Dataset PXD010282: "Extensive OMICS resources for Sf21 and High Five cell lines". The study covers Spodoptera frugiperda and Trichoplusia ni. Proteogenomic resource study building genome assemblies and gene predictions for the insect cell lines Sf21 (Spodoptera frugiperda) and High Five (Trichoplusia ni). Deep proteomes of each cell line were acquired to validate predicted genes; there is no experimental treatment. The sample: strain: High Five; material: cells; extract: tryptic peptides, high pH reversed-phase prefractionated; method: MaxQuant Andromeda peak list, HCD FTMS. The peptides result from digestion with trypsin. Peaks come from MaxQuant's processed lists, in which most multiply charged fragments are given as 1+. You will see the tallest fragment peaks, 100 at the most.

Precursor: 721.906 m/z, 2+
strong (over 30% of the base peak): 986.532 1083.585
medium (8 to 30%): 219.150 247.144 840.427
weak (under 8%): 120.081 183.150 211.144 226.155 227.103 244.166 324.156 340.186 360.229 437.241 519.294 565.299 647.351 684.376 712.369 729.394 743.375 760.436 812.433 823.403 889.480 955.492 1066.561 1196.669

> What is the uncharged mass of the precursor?
1441.797 Da, i.e. (m/z − 1.00728) × 2.

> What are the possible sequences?
VFLPPELQFQPK
Reliability: secure
Alternatives: -

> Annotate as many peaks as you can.
244.166 → y2
519.294 → y4
647.351 → y5
760.436 → y6
889.480 → y7
986.532 → y8
1083.585 → y9
1196.669 → y10
247.144 → b2
360.229 → b3
226.155 → y2-H2O
1066.561 → y9-NH3
219.150 → a2
183.150 → int LP-CO
211.144 → int LP
227.103 → int PE
324.156 → int PPE
340.186 → int PEL
437.241 → int LPPE
565.299 → int PPELQ
712.369 → int PPELQF
743.375 → int PELQFQ
120.081 → imm. F